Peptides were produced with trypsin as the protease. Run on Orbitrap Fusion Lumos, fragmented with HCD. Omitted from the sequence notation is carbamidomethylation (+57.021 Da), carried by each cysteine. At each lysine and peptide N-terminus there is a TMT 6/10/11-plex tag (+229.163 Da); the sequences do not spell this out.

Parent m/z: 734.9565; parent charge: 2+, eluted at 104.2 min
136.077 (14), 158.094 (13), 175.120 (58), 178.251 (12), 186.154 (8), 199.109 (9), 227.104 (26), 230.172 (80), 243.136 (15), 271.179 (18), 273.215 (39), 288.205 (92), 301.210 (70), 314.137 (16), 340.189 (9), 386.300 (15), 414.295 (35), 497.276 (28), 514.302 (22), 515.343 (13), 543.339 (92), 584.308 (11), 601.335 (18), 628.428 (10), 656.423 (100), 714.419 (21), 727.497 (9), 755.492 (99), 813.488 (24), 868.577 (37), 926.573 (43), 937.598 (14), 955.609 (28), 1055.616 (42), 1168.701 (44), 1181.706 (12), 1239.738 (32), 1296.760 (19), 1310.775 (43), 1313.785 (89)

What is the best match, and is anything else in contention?
AIELVISPEIR
Match confidence: 99%
Other candidates: none close

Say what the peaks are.
158.094 (y1-NH3); 175.120 (y1); 199.109 (int(PE-CO)); 227.104 (int(PE)); 230.172 (intact tag); 243.136 (int(IE)); 271.179 (y2-NH3); 273.215 (a1); 288.205 (y2); 301.210 (b1); 314.137 (int(SPE)); 340.189 (int(PEI)); 386.300 (a2); 414.295 (b2); 497.276 (y4-NH3); 514.302 (y4); 515.343 (a3); 543.339 (b3); 584.308 (y5-NH3); 601.335 (y5); 628.428 (a4); 656.423 (b4); 714.419 (y6); 727.497 (a5); 755.492 (b5); 813.488 (y7); 868.577 (b6); 926.573 (y8); 937.598 (b7-H2O); 955.609 (b7); 1055.616 (y9); 1168.701 (y10); 1181.706 (b9)

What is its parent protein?
FAD dependent oxidoreductase (Dhaf_3145, B8G1B5), residues 683 to 693.

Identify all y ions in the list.
y1, y2, y4, y5, y6, y7, y8, y9 and y10.